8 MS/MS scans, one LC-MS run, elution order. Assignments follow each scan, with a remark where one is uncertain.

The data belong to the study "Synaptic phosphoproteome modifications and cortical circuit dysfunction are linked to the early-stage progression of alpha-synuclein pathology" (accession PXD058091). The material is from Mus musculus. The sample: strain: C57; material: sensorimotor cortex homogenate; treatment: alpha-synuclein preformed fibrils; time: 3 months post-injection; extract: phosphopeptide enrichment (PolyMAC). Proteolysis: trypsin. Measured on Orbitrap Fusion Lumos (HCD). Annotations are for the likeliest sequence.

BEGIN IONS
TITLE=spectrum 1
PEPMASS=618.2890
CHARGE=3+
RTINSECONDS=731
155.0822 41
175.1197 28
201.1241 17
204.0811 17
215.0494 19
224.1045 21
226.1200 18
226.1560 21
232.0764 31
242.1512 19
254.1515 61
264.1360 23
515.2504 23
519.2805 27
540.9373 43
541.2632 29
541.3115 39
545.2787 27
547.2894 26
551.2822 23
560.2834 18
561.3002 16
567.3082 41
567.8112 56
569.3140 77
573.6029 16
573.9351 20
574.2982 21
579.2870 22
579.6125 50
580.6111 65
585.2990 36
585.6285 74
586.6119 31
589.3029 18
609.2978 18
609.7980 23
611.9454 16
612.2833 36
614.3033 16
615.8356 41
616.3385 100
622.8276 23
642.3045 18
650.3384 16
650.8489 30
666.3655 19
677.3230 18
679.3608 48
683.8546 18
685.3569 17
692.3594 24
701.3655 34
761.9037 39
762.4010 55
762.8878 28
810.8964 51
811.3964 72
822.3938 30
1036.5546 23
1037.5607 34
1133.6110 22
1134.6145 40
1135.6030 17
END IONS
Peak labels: {"175.1197": "y1 +R", "541.3115": "y5", "677.3230": "y14²⁺", "810.8964": "y17²⁺ +PGL", "232.0764": "b2 +AC[Carbamidomethyl]", "761.9037": "y17-H3PO4²⁺", "204.0811": "a2", "585.2990": "parent-H3PO4³⁺", "611.9454": "parent-H2O³⁺", "612.2833": "parent-NH3³⁺", "585.6285": "parent-H3PO4³⁺ M+1", "762.4010": "y17-H3PO4²⁺ M+1", "811.3964": "y17²⁺ M+1"}
Candidate sequences:
* AC[Carbamidomethyl]PGLAGSASGSKS[Phospho]PPATR picked at isotope +1 | 35%
* AC[Carbamidomethyl]PGLAGSAS[Phospho]GSKSPPATR picked at isotope +1 | 10%
* AC[Carbamidomethyl]PGLAGSASGS[Phospho]KSPPATR picked at isotope +1 | 5%
* AC[Carbamidomethyl]PGLAGS[Phospho]ASGSKSPPATR picked at isotope +1 | 5%
These differ only in where the modification sits.

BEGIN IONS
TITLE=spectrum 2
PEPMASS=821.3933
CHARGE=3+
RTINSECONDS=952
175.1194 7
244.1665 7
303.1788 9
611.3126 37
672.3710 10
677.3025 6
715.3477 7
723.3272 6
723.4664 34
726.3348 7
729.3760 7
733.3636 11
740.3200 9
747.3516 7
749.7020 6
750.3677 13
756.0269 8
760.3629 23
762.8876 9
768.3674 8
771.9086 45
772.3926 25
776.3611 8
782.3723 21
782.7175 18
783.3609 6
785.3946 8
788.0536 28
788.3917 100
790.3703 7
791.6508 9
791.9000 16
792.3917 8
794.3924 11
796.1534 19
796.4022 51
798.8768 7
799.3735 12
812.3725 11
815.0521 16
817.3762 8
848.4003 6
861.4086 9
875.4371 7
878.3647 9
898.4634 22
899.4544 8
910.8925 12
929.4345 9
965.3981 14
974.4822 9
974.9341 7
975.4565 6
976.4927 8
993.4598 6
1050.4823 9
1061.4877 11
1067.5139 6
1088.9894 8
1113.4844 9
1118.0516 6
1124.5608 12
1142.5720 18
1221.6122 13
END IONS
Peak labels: {"672.3710": "y7", "898.4634": "y9 +PE", "1124.5608": "y11 +PE", "1221.6122": "y12 +P", "611.3126": "y12²⁺", "747.3516": "b7", "875.4371": "b8 +K", "976.4927": "b9 +T", "1067.5139": "y21-H3PO4²⁺", "1118.0516": "y22-H3PO4²⁺", "1142.5720": "b11-H3PO4", "733.3636": "b14-H3PO4²⁺", "788.3917": "parent-H3PO4³⁺", "815.0521": "parent-H2O³⁺"}
Candidate sequences:
* KTSN[Deamidated]SVEKTPS[Phospho]PPEPEPAGTAQK picked at isotope +1 | 35%

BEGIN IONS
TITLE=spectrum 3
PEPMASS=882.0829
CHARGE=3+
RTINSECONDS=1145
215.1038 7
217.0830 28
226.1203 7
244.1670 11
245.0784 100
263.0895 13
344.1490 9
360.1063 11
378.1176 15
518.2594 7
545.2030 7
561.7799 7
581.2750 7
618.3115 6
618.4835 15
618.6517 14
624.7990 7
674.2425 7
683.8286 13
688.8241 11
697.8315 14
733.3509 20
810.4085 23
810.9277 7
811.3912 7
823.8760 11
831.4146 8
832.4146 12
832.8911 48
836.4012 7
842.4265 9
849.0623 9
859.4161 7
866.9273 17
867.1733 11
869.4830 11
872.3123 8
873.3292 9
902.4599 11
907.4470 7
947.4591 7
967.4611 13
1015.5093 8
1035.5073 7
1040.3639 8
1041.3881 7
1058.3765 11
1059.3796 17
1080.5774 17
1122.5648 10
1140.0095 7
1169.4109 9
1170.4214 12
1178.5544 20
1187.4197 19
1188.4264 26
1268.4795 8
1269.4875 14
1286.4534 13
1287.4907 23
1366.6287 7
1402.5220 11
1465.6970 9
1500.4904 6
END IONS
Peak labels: {"581.2750": "y5", "967.4611": "y9", "1178.5544": "y11 +PN", "907.4470": "b8", "1035.5073": "b9 +Q", "518.2594": "b9²⁺", "697.8315": "b13²⁺", "1465.6970": "b14 +A", "733.3509": "b14²⁺", "869.4830": "y9-H3PO4", "1080.5774": "y11-H3PO4", "624.7990": "b12-H2O²⁺", "688.8241": "b13-H2O²⁺"}
Candidate sequences:
* REHANIDAQSGSQAPNPSTTIS[Phospho]PGK picked at isotope +1 | 80%

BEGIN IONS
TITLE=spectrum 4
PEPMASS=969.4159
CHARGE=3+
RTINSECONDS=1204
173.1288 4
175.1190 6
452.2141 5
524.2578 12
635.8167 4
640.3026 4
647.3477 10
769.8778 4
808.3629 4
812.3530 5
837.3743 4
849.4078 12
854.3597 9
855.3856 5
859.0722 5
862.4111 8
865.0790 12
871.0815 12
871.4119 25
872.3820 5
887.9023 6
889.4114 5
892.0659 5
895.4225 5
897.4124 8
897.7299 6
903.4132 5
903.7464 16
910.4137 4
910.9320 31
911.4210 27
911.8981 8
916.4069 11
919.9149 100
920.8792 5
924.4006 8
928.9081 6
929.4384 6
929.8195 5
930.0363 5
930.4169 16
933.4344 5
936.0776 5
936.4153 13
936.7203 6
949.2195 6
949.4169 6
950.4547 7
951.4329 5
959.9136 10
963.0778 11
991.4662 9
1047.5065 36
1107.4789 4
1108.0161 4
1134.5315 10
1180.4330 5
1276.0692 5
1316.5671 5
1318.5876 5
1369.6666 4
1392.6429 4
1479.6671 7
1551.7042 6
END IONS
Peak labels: {"175.1190": "y1 +R", "647.3477": "y6", "849.4078": "y8 +SD", "950.4547": "y9 +T", "1047.5065": "y10 +P", "524.2578": "y10²⁺", "1134.5315": "y11 +S", "1392.6429": "y14 +GSN", "1479.6671": "y15 +S", "933.4344": "y9-NH3", "1318.5876": "y13-NH3", "911.8981": "y19-NH3²⁺", "1276.0692": "y26-H3PO4²⁺", "1180.4330": "b10-NH3", "936.4153": "parent-H3PO4³⁺", "963.0778": "parent-H2O³⁺"}
Candidate sequences:
* QQNSGRMS[Phospho]PMGTASGSNSPTSDSASVQR picked at isotope +1 | 65%
* QQNS[Phospho]GRMSPMGTASGSNSPTSDSASVQR picked at isotope +1 | 10%
* QQNSGRMSPMGT[Phospho]ASGSNSPTSDSASVQR picked at isotope +1 | 5%
These differ only in where the modification sits.

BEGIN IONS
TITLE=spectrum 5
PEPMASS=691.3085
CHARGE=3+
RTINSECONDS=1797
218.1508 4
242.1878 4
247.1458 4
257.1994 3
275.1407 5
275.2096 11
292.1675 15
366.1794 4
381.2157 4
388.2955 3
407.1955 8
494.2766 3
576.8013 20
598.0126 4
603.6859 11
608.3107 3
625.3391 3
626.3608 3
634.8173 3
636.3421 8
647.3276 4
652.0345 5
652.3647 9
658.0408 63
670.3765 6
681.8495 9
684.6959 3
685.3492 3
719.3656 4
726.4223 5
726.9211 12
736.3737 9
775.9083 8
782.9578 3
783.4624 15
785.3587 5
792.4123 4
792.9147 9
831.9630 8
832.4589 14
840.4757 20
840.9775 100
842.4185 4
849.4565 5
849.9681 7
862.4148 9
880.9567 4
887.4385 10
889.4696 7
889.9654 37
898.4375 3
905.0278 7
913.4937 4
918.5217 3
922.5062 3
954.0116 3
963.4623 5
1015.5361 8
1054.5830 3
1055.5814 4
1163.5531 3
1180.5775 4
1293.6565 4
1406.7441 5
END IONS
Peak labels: {"608.3107": "y5", "736.3737": "y6 +Q", "257.1994": "b2 +KK", "242.1878": "y2-H2O", "862.4148": "y8-H3PO4", "963.4623": "y9-H3PO4"}
Candidate sequences:
* KKS[Phospho]PDFNLTGS[Phospho]QSNM[Oxidation]LK picked at isotope +1 | 45%
* KKS[Phospho]PDFNLT[Phospho]GSQSNM[Oxidation]LK picked at isotope +1 | 25%
* KKSPDFNLT[Phospho]GS[Phospho]QSNM[Oxidation]LK picked at isotope +1 | 5%
These differ only in where the modification sits.

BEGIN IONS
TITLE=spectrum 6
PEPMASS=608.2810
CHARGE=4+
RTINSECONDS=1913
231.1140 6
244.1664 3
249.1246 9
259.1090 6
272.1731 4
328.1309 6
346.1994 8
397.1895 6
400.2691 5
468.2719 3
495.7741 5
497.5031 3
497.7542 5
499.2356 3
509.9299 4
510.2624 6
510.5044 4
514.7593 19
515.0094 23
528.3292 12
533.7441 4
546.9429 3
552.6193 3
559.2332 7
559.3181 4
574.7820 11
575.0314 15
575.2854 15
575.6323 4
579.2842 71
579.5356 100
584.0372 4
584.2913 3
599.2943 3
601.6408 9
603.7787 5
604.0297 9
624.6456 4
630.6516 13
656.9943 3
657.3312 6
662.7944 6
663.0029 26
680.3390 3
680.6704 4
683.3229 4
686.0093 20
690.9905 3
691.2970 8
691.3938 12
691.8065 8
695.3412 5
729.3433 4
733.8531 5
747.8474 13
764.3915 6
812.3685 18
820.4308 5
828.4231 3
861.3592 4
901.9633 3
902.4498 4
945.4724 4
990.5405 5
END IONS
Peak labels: {"244.1664": "y2 +PK", "400.2691": "y3 +R", "528.3292": "y4 +Q", "691.3938": "y5 +Y", "346.1994": "y5²⁺", "820.4308": "y6 +E", "990.5405": "y8 +GL", "495.7741": "y8²⁺", "764.3915": "y12²⁺", "509.9299": "y12³⁺", "828.4231": "y13²⁺ +Q", "552.6193": "y13³⁺", "901.9633": "y14²⁺ +F", "601.6408": "y14³⁺", "259.1090": "b2-H2O", "861.3592": "b14-H2O²⁺", "249.1246": "a2", "603.7787": "parent-H2O⁴⁺", "604.0297": "parent-NH3⁴⁺", "510.2624": "y12³⁺ M+1"}
Candidate sequences:
* EFSPS[Phospho]FQHREN[Deamidated]GLEYQRPK | 90%

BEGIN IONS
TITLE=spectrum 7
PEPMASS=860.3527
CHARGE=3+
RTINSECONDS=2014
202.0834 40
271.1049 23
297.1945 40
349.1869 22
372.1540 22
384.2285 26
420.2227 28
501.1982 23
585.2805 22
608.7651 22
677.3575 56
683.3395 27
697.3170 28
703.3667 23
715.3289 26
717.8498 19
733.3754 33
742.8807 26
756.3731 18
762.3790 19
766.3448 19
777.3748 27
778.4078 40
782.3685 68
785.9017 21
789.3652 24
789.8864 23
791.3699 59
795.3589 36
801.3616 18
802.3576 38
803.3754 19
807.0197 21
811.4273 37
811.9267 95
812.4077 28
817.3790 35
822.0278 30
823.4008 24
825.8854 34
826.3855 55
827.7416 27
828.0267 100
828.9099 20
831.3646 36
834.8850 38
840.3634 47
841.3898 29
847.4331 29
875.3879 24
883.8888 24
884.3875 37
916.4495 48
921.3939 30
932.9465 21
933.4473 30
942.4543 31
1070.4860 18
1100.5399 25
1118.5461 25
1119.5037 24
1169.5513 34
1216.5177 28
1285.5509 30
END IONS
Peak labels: {"349.1869": "y3 +SSR", "420.2227": "y4 +A", "677.3575": "y7 +GSI", "778.4078": "y8 +T", "1216.5177": "y12", "608.7651": "y12²⁺", "840.3634": "y16²⁺", "883.8888": "y17²⁺ +S", "202.0834": "b2 +SN", "847.4331": "y9-H3PO4", "1118.5461": "y12-H3PO4", "1285.5509": "y13-H3PO4", "791.3699": "y16-H3PO4²⁺", "831.3646": "y16-H2O²⁺", "834.8850": "y17-H3PO4²⁺", "271.1049": "b3-H3PO4", "372.1540": "b4-H3PO4", "501.1982": "b5-H3PO4", "715.3289": "b7-H3PO4", "802.3576": "b8-H3PO4", "297.1945": "PAK internal", "384.2285": "SPAK internal", "884.3875": "y17²⁺ M+1"}
Candidate sequences:
* SNS[Phospho]TETLSPAKS[Phospho]PSSS[Phospho]TGSIASSR | 65%
* SNS[Phospho]TETLSPAKS[Phospho]PS[Phospho]SSTGSIASSR | 10%
* SNS[Phospho]TETLSPAKS[Phospho]PSS[Phospho]STGSIASSR | 10%
These differ only in where the modification sits.

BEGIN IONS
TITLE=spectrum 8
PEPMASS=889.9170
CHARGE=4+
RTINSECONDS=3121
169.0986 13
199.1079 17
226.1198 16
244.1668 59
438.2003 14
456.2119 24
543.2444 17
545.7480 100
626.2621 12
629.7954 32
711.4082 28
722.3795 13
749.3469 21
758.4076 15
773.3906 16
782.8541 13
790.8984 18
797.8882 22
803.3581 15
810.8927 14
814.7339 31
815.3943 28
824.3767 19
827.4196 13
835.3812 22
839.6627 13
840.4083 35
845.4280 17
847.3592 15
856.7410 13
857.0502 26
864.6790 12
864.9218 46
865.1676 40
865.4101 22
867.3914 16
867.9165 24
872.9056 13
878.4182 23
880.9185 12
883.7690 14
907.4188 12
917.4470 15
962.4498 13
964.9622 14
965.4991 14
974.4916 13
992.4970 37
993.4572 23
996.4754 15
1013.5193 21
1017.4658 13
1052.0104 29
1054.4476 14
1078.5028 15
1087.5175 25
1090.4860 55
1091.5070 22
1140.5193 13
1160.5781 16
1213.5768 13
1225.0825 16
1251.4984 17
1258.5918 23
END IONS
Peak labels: {"244.1668": "y2 +PK", "711.4082": "y6", "878.4182": "y7 +S[Phospho]", "1090.4860": "y9 +PD", "545.7480": "y9²⁺", "1258.5918": "y11 +PA", "629.7954": "y11²⁺", "964.9622": "y18²⁺", "1052.0104": "y20²⁺ +SS", "1087.5175": "y21²⁺ +A", "1091.5070": "y31³⁺", "456.2119": "b5", "543.2444": "b6 +S", "992.4970": "y9-H3PO4", "438.2003": "b5-H2O", "1251.4984": "b12-H2O", "1140.5193": "b23-H2O²⁺", "1225.0825": "b25-NH3²⁺", "865.1676": "parent-H3PO4⁴⁺", "169.0986": "PA internal", "199.1079": "PT internal"}
Candidate sequences:
* ADPTASC[Carbamidomethyl]TSYQSLASSGSKPLTSPAPDS[Phospho]PEQIPK picked at isotope +1 | 90%